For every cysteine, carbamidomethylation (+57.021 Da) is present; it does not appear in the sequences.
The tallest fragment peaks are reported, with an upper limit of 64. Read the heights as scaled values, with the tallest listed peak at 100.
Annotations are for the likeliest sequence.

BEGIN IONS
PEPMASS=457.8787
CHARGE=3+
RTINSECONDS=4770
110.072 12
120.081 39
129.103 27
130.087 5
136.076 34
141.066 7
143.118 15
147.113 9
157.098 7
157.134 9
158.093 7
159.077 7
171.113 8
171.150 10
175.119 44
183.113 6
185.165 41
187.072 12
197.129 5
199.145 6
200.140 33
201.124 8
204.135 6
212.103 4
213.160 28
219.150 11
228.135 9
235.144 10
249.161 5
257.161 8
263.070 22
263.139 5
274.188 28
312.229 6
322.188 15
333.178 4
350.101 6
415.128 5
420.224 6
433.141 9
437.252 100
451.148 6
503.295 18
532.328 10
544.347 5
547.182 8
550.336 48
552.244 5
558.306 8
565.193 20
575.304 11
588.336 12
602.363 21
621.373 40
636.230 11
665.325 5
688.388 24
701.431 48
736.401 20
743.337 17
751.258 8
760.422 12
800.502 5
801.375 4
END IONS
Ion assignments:
  175.119 y1 +R
  274.188 y2 +V
  437.252 y3 +Y
  550.336 y4 +L
  621.373 y5 +A
  736.401 y6 +D
  263.070 b2 +M[Oxidation]D
  350.101 b3 +S
  451.148 b4 +T
  565.193 b5 +N
  636.230 b6 +A
  751.258 b7 +D
  158.093 y1-17
  257.161 y2-17
  420.224 y3-17
  532.328 y4-18
  433.141 b4-18
  547.182 b5-18
  159.077 internal AD-28
  187.072 internal AD
  235.144 internal YV-28
  263.139 internal YV
  136.076 Imm-Y
Likeliest peptide: M[Oxidation]DSTNADALYVR - 0.99
Chemical formula: C56H90N16O22S
Theoretical neutral mass: 1370.6136 Da
Intensity explained: 47%
Bond coverage: 10 of 11
Order taken from the database: M1-D2

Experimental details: In terms of species, the sample is from Homo sapiens. The sample: strain: HEK293T; material: cells; method: Q Exactive, data-dependent MS/MS. The proteins underwent trypsin digestion. The peptide ions were fragmented by HCD.